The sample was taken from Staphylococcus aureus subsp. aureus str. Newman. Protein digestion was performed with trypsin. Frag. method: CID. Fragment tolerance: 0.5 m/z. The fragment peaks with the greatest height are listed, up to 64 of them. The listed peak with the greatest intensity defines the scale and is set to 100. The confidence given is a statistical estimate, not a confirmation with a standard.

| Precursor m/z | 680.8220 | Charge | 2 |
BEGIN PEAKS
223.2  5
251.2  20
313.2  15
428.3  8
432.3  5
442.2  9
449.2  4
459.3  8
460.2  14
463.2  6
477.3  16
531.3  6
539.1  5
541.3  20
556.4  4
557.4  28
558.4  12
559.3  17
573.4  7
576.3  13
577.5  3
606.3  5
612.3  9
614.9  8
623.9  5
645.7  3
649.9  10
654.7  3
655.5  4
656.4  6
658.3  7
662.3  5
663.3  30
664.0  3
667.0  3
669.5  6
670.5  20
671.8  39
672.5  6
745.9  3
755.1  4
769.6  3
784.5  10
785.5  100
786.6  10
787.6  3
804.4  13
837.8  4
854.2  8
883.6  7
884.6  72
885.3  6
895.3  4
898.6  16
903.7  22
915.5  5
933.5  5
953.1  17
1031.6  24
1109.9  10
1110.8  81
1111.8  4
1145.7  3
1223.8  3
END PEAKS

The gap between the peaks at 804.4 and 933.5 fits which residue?
A gap of 129.1 fits glutamate (E), residue mass 129.0.

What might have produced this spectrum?
GGTNFVDIENER(+10.01)
Confidence: 0.99

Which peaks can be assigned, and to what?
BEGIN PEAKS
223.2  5 ?
251.2  20 ?
313.2  15 b4-17
428.3  8 y3
432.3  5 ?
442.2  9 ?
449.2  4 ?
459.3  8 b5-18
460.2  14 b5-17
463.2  6 ?
477.3  16 b5
531.3  6 ?
539.1  5 ?
541.3  20 ?
556.4  4 ?
557.4  28 y4
558.4  12 ?
559.3  17 b6-17
573.4  7 y9^2+
576.3  13 b6
577.5  3 b6 isotope
606.3  5 ?
612.3  9 ?
614.9  8 ?
623.9  5 y10^2+
645.7  3 ?
649.9  10 ?
654.7  3 ?
655.5  4 ?
656.4  6 ?
658.3  7 ?
662.3  5 ?
663.3  30 ?
664.0  3 ?
667.0  3 ?
669.5  6 ?
670.5  20 y5
671.8  39 precursor-18^2+
672.5  6 ?
745.9  3 ?
755.1  4 ?
769.6  3 ?
784.5  10 ?
785.5  100 y6
786.6  10 y6 isotope
787.6  3 ?
804.4  13 b8
837.8  4 ?
854.2  8 ?
883.6  7 ?
884.6  72 y7
885.3  6 ?
895.3  4 ?
898.6  16 ?
903.7  22 ?
915.5  5 b9-18
933.5  5 b9
953.1  17 ?
1031.6  24 y8
1109.9  10 ?
1110.8  81 ?
1111.8  4 ?
1145.7  3 y9
1223.8  3 ?
END PEAKS